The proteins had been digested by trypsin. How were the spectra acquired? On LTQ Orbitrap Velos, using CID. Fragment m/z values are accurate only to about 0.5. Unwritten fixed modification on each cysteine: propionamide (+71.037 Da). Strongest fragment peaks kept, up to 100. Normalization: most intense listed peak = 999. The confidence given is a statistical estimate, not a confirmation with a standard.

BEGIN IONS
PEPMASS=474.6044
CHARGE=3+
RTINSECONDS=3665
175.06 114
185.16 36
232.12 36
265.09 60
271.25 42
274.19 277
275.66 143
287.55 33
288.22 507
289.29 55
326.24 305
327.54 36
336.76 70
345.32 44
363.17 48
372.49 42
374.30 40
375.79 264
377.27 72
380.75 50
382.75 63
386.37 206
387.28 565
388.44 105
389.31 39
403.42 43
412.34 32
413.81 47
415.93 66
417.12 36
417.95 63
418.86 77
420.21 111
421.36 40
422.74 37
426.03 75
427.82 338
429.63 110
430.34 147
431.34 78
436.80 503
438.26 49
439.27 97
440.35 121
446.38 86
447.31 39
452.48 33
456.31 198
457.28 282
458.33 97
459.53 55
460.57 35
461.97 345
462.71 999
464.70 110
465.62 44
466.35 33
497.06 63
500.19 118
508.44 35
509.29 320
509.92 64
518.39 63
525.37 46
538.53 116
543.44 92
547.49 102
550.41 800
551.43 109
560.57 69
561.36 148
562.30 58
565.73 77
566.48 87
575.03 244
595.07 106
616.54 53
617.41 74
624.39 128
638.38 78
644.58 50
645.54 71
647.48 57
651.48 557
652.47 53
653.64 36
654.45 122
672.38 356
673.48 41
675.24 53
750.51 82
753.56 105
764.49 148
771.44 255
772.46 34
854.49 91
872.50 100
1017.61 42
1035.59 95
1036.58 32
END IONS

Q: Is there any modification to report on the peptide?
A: Modifications to report: none.

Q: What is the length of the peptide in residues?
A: Number of residues: 13.

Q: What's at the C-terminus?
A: Arginine, written R.

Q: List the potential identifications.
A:
1. AGSLTLEVTYLVR | 99%

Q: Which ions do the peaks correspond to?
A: 175.06 -> y(1); 274.19 -> y(2); 275.66 -> y(4)++; 326.24 -> y(5)++; 375.79 -> y(6)++; 386.37 -> b(8)++; 387.28 -> y(3); 388.44 -> y(3) M+1; 427.82 -> b(9)-H2O++; 430.34 -> b(5); 436.80 -> b(9)++; 440.35 -> y(7)++; 509.29 -> b(10)-H2O++; 538.53 -> y(9)-H2O++; 543.44 -> b(6); 547.49 -> y(9)++; 550.41 -> y(4); 551.43 -> y(4) M+1; 575.03 -> b(11)++; 624.39 -> b(12)++; 647.48 -> y(11)++; 651.48 -> y(5); 652.47 -> y(5) M+1; 672.38 -> b(7); 673.48 -> b(7) M+1; 750.51 -> y(6); 771.44 -> b(8); 772.46 -> b(8) M+1; 854.49 -> b(9)-H2O; 872.50 -> b(9); 1035.59 -> b(10); 1036.58 -> b(10) M+1

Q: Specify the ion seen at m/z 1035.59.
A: mz=1035.59; ion=b(10); description=the first 10 residues (AGSLTLEVTY), charge 1+

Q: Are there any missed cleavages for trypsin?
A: Zero missed sites.